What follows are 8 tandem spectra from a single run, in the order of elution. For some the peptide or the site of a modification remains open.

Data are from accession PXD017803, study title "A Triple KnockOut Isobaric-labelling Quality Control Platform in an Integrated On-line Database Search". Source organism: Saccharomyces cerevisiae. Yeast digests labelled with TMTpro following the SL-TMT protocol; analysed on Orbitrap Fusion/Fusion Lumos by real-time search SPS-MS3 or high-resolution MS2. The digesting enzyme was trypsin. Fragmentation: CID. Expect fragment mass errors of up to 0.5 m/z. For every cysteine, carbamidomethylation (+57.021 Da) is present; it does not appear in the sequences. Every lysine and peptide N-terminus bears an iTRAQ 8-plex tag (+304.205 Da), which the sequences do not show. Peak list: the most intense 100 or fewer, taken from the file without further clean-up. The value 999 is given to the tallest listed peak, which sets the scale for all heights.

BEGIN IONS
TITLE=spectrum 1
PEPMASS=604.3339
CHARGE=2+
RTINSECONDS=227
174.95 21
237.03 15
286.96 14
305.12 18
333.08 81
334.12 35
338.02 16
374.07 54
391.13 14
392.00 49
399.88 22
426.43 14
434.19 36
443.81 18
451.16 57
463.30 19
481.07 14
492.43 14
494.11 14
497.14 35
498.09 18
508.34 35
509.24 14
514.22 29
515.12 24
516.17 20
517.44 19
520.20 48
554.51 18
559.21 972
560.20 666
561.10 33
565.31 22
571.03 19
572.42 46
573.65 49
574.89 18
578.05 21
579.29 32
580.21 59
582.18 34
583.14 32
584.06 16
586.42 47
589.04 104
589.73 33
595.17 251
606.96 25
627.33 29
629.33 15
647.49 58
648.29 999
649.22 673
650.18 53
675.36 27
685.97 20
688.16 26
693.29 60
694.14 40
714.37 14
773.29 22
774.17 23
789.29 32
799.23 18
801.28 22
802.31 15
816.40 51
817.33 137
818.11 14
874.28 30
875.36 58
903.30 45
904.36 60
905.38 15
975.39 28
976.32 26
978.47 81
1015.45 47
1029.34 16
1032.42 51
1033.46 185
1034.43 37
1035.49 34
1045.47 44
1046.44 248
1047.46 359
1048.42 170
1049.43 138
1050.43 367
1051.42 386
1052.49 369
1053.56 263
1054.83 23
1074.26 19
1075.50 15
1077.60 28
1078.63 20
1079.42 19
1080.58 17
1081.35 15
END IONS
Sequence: SQSPISER
Probability correct: 90%
Runners-up: none found
Modified residues: only the fixed ones; Error: +1.8 ppm; Stretches of unproven order: S3-I5
Fragment matches: 174.95: y1; 374.07: y3-NH3; 392.00: b1; 520.20: b2; 579.29: a3; 589.04: b3-H2O; 595.17: prec-H2O 2+; 688.16: y6; 816.40: y7; 817.33: b5; 904.36: b6; 905.38: b6 iso1; 1015.45: b7-H2O; 1033.46: b7; 1034.43: b7 iso1

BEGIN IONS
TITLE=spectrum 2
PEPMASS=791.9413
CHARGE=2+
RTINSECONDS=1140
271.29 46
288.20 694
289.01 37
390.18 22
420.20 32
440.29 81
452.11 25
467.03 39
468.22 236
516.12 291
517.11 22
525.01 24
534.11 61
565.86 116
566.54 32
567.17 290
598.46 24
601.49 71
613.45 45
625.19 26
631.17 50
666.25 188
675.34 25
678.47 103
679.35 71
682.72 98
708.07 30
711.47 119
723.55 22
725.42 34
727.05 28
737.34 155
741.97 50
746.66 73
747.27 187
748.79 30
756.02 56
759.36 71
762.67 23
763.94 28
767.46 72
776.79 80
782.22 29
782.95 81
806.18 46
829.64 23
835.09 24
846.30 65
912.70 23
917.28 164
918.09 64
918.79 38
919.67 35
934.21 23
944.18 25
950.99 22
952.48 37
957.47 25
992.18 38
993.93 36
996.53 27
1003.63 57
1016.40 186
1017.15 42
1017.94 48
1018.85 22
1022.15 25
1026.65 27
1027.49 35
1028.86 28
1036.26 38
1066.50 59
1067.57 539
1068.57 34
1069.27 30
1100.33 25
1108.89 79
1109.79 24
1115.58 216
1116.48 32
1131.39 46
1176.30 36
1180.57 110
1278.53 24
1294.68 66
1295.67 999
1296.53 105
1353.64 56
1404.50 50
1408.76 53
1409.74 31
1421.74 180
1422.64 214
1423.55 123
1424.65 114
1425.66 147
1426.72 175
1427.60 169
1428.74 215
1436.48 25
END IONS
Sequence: YVVASQDIDLR
Probability correct: 99%
Runners-up: none found
Modified residues: only the fixed ones; Error: +0.7 ppm; Stretches of unproven order: none
Fragment matches: 288.20: y2; 440.29: a1; 468.22: b1; 516.12: y4; 517.11: y4 iso1; 567.17: b2; 631.17: y5; 666.25: b3; 737.34: b4; 759.36: y6; 782.95: prec-H2O 2+; 846.30: y7; 917.28: y8; 918.09: y8 iso1; 952.48: b6; 1016.40: y9; 1067.57: b7; 1068.57: b7 iso1; 1115.58: y10; 1116.48: y10 iso1; 1180.57: b8; 1278.53: b9-NH3; 1295.67: b9; 1296.53: b9 iso1; 1408.76: b10; 1409.74: b10 iso1

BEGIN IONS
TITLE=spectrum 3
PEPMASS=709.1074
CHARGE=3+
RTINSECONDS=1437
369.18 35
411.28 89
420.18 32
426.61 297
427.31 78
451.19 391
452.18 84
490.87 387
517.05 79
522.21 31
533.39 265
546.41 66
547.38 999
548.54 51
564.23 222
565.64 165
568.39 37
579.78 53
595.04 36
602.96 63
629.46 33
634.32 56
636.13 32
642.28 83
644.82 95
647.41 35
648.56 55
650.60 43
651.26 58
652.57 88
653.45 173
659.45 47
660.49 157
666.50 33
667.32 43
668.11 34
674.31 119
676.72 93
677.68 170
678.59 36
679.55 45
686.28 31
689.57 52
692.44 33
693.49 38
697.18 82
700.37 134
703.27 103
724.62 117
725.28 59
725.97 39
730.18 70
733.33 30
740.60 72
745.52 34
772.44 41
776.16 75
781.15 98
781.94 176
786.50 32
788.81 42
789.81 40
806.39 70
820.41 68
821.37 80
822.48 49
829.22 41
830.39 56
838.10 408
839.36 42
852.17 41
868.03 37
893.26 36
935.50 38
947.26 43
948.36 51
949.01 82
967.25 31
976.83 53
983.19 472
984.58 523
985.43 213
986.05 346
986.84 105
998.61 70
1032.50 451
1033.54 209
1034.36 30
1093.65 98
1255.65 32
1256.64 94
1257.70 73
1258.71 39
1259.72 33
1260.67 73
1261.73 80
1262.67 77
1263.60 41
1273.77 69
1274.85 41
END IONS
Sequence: KDQIPEELLK
Probability correct: 99%
Runners-up: none found
Modified residues: only the fixed ones; Error: +3.8 ppm; Stretches of unproven order: K1-D2
Fragment matches: 426.61: b2 2+; 451.19: y1; 452.18: y1 iso1; 490.87: b3 2+; 547.38: b4 2+; 564.23: y2; 660.49: b6 2+; 703.27: prec-H2O 3+; 724.62: b7 2+; 781.94: b8 2+; 806.39: y4; 838.10: b9 2+; 935.50: y5; 1032.50: y6; 1033.54: y6 iso1; 1093.65: b4; 1256.64: y8-NH3; 1257.70: y8-NH3 iso1; 1273.77: y8; 1274.85: y8 iso1

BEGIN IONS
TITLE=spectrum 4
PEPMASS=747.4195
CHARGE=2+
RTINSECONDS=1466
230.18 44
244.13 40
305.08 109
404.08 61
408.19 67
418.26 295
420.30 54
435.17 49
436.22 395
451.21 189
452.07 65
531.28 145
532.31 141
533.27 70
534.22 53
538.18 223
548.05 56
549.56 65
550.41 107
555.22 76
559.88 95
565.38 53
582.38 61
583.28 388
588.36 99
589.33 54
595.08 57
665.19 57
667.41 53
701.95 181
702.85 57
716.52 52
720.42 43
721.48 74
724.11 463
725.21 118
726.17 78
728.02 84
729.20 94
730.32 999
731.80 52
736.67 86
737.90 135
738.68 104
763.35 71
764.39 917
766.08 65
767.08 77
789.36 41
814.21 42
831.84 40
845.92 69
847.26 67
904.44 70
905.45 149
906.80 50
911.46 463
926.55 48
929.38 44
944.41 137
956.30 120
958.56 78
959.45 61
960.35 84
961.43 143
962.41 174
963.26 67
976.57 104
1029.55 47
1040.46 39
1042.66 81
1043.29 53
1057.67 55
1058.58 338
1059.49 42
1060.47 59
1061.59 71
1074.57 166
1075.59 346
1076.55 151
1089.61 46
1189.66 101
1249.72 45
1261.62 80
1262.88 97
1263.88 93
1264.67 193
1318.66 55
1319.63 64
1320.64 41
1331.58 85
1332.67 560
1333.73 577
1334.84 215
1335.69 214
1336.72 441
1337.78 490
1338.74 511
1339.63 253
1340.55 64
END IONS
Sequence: MFFPESK
Probability correct: 99%
Runners-up: none found
Modified residues: only the fixed ones; Error: +2.3 ppm; Stretches of unproven order: none
Fragment matches: 408.19: a1; 436.22: b1; 451.21: y1; 452.07: y1 iso1; 538.18: y2; 555.22: a2; 565.38: b2-H2O; 583.28: b2; 667.41: y3; 730.32: b3; 764.39: y4; 911.46: y5; 956.30: b5; 1040.46: y6-H2O; 1058.58: y6; 1059.49: y6 iso1

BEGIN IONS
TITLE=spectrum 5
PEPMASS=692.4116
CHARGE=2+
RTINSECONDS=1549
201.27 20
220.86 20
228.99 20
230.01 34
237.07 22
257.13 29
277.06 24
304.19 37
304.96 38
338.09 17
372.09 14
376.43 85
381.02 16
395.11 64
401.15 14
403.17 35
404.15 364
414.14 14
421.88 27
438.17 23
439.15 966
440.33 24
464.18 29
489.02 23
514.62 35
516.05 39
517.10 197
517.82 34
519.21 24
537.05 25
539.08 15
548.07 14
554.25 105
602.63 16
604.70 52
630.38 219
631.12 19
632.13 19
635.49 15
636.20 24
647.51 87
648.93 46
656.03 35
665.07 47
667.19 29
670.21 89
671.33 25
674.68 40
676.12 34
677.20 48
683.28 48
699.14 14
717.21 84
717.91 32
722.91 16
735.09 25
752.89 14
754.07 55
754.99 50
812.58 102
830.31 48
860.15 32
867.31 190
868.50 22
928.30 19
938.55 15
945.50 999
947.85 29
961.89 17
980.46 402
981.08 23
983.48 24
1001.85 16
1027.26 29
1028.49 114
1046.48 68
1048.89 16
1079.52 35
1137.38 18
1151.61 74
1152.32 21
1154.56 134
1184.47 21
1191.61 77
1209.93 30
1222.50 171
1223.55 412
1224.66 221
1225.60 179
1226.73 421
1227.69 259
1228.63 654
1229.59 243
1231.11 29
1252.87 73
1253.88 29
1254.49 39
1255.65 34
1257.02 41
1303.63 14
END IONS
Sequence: VILSIDTYR
Probability correct: 99%
Runners-up: none found
Modified residues: only the fixed ones; Error: +0.7 ppm; Stretches of unproven order: Y8-R9
Fragment matches: 338.09: y2; 376.43: a1; 404.15: b1; 439.15: y3; 440.33: y3 iso1; 517.10: b2; 537.05: y4-NH3; 554.25: y4; 630.38: b3; 667.19: y5; 717.21: b4; 812.58: b5-H2O; 867.31: y7; 868.50: y7 iso1; 945.50: b6; 980.46: y8; 1028.49: b7-H2O; 1046.48: b7; 1191.61: b8-H2O

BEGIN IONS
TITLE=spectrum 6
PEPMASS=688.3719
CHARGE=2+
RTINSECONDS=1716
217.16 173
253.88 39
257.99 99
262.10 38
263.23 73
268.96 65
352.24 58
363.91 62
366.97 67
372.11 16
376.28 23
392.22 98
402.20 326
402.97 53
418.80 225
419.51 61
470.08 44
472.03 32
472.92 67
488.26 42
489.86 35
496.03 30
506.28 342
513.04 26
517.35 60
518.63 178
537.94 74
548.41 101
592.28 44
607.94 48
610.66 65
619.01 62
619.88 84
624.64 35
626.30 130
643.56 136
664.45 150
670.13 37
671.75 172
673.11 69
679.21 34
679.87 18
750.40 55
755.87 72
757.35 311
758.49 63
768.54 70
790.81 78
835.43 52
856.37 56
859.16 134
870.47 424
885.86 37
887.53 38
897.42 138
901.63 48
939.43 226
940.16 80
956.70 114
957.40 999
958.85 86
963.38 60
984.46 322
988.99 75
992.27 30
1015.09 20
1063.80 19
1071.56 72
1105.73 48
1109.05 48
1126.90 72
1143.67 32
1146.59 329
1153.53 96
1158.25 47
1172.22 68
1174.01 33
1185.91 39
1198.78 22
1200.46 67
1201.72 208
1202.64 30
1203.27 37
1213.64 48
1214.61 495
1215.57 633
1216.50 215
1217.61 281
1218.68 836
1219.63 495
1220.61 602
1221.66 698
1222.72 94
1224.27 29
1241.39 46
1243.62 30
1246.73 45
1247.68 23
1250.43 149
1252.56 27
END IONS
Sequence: SSFMLSPFR
Probability correct: 99%
Runners-up: none found
Modified residues: only the fixed ones; Error: +1.4 ppm; Stretches of unproven order: P7-F8
Fragment matches: 392.22: b1; 402.20: y3-NH3; 488.26: y4-H2O; 506.28: y4; 626.30: b3; 750.40: y6; 757.35: b4; 758.49: b4 iso1; 870.47: b5; 897.42: y7; 939.43: b6-H2O; 957.40: b6; 984.46: y8; 1201.72: b8; 1202.64: b8 iso1

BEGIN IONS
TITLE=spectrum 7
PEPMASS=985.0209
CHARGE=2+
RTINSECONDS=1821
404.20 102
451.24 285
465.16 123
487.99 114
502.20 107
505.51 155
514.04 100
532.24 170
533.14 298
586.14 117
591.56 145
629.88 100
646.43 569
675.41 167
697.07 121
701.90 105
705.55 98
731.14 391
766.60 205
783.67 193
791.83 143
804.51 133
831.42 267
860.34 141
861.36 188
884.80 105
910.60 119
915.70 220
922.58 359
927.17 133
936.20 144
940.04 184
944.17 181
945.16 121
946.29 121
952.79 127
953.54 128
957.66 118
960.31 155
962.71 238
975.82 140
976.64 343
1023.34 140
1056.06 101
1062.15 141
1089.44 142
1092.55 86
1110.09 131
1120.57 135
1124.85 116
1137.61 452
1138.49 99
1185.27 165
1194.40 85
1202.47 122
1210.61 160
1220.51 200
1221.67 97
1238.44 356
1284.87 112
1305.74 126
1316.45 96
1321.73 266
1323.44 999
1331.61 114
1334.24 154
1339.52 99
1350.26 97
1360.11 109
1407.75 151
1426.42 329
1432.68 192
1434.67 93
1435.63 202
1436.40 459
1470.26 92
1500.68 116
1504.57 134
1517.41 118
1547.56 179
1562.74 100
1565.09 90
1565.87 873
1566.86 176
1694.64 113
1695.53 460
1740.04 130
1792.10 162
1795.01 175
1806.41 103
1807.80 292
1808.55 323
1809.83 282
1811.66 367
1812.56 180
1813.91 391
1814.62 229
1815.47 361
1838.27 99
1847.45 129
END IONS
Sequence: VELWNYETQVEVR
Probability correct: 50%
Runners-up: VEIWNYETQVEVR (50%)
Fragment matches (top candidate): 404.20: b1; 502.20: y4; 533.14: b2; 646.43: b3; 731.14: y6; 860.34: y7; 946.29: b5; 975.82: prec-H2O 2+; 976.64: prec-NH3 2+; 1023.34: y8; 1137.61: y9; 1138.49: y9 iso1; 1220.51: b7-H2O; 1221.67: b7-H2O iso1; 1238.44: b7; 1323.44: y10; 1339.52: b8; 1436.40: y11; 1547.56: y12-H2O; 1565.87: y12; 1566.86: y12 iso1; 1695.53: b11

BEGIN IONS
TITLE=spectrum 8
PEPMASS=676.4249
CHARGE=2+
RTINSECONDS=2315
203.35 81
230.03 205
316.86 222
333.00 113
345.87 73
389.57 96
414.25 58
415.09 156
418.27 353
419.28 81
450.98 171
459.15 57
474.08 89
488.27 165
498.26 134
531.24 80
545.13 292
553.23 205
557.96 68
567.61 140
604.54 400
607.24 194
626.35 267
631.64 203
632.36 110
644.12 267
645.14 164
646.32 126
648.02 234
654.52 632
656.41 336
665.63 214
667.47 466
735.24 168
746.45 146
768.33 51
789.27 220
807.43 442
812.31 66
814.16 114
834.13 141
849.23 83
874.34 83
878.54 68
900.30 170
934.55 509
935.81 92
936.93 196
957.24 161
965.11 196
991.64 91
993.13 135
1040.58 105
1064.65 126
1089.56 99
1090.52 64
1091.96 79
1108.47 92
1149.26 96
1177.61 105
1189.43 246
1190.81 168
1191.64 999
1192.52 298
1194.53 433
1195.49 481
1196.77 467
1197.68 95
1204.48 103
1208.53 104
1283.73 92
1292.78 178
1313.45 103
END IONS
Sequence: ILYLWAIR
Probability correct: 90%
Runners-up: none found
Modified residues: only the fixed ones; Error: +1.6 ppm; Stretches of unproven order: Y3-L4, W5-A6
Fragment matches: 418.27: b1; 419.28: b1 iso1; 531.24: b2; 545.13: y4; 667.47: prec-H2O 2+; 807.43: b4; 934.55: y7; 1064.65: b6; 1177.61: b7